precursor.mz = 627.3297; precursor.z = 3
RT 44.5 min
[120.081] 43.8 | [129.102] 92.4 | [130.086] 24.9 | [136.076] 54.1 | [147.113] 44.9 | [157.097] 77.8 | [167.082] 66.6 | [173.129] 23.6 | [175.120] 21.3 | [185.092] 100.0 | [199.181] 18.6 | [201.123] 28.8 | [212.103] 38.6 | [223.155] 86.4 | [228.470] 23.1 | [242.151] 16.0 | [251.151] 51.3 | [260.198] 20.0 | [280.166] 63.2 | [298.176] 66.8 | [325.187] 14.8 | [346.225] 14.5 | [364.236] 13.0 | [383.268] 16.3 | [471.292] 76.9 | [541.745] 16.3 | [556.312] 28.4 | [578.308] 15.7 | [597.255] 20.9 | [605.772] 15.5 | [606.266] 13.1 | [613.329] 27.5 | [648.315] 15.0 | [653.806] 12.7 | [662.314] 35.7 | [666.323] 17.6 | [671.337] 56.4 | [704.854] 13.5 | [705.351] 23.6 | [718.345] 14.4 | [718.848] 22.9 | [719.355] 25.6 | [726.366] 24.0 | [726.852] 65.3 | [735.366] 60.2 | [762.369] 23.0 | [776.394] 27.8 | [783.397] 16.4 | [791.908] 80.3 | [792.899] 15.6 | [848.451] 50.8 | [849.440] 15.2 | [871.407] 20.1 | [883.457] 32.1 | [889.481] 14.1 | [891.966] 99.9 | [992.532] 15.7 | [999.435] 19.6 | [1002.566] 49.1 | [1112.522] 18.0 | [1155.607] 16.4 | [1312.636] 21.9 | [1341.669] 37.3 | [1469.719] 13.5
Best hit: PSLLQGEYNNRHPNIK
Probability: 0.99
Monoisotopic mass: 1878.9700 Da | Intensity explained: 64% | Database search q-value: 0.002 | Organism: Homo sapiens | Measured neutral mass: 1878.967 Da | Cleavage: one end was not made by the enzyme | Order not shown by the fragments: G6-E7, N9-H12, P13-N14
Peak labels:
[120.081] 43.8 (none) | [129.102] 92.4 (y(1)-H2O+) | [130.086] 24.9 (y(1)-NH3+) | [136.076] 54.1 (Imm-Y) | [147.113] 44.9 (y(1)+) | [157.097] 77.8 (a(2)+) | [167.082] 66.6 (b(2)-H2O+) | [173.129] 23.6 (internal SL-CO) | [175.120] 21.3 (none) | [185.092] 100.0 (b(2)+) | [199.181] 18.6 (none) | [201.123] 28.8 (internal SL) | [212.103] 38.6 (internal PN) | [223.155] 86.4 (none) | [228.470] 23.1 (none) | [242.151] 16.0 (internal LQ) | [251.151] 51.3 (none) | [260.198] 20.0 (y(2)+) | [280.166] 63.2 (b(3)-H2O+) | [298.176] 66.8 (b(3)+) | [325.187] 14.8 (internal PNI) | [346.225] 14.5 (none) | [364.236] 13.0 (none) | [383.268] 16.3 (none) | [471.292] 76.9 (y(4)+) | [541.745] 16.3 (none) | [556.312] 28.4 (none) | [578.308] 15.7 (y(9)++) | [597.255] 20.9 (none) | [605.772] 15.5 (none) | [606.266] 13.1 (none) | [613.329] 27.5 (none) | [648.315] 15.0 (none) | [653.806] 12.7 (none) | [662.314] 35.7 (none) | [666.323] 17.6 (none) | [671.337] 56.4 (y(11)++) | [704.854] 13.5 (none) | [705.351] 23.6 (b(12)++) | [718.345] 14.4 (none) | [718.848] 22.9 (none) | [719.355] 25.6 (none) | [726.366] 24.0 (y(12)-H2O++) | [726.852] 65.3 (y(12)-NH3++) | [735.366] 60.2 (y(12)++) | [762.369] 23.0 (none) | [776.394] 27.8 (none) | [783.397] 16.4 (y(13)-NH3++) | [791.908] 80.3 (y(13)++) | [792.899] 15.6 (none) | [848.451] 50.8 (y(14)++) | [849.440] 15.2 (none) | [871.407] 20.1 (none) | [883.457] 32.1 (y(15)-NH3++) | [889.481] 14.1 (none) | [891.966] 99.9 (y(15)++) | [992.532] 15.7 (y(8)+) | [999.435] 19.6 (none) | [1002.566] 49.1 (none) | [1112.522] 18.0 (none) | [1155.607] 16.4 (y(9)+) | [1312.636] 21.9 (none) | [1341.669] 37.3 (y(11)+) | [1469.719] 13.5 (y(12)+)

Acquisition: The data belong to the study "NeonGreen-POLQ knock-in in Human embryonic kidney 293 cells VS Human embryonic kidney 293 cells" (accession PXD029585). Derived from Homo sapiens. Sample conditions: strain: HEK-293T; material: nuclear extract; extract: mNeonGreen-Trap immunoprecipitation. Digested with trypsin. The measurements used Orbitrap Exploris 480 as the mass spectrometer and HCD for fragmentation.